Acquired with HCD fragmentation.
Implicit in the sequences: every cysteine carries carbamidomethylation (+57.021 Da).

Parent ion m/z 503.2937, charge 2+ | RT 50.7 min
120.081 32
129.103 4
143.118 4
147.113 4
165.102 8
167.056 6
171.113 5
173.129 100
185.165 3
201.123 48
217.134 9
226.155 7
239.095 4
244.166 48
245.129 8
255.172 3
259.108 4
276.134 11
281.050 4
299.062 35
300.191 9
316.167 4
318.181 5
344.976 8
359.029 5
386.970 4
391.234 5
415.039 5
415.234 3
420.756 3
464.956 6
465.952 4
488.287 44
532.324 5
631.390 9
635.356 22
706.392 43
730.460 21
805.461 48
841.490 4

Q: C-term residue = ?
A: Residue: lysine (K).

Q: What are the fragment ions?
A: 173.129 = a2, 201.123 = b2, 244.166 = y2, 805.461 = y7, 488.287 = y4, 706.392 = y6, 120.081 = immonium F, 635.356 = y5, 217.134 = internal FP-CO, 300.191 = b3, 245.129 = internal FP, 226.155 = y2-H2O, 318.181 = y5(2+), 171.113 = internal VA, 391.234 = y3, 147.113 = y1, 316.167 = internal AFP, 143.118 = internal VA-CO, 129.103 = y1-H2O, 415.234 = internal VAFP

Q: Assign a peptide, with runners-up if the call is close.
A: SLVAFPFPK
Conf.: high, 99%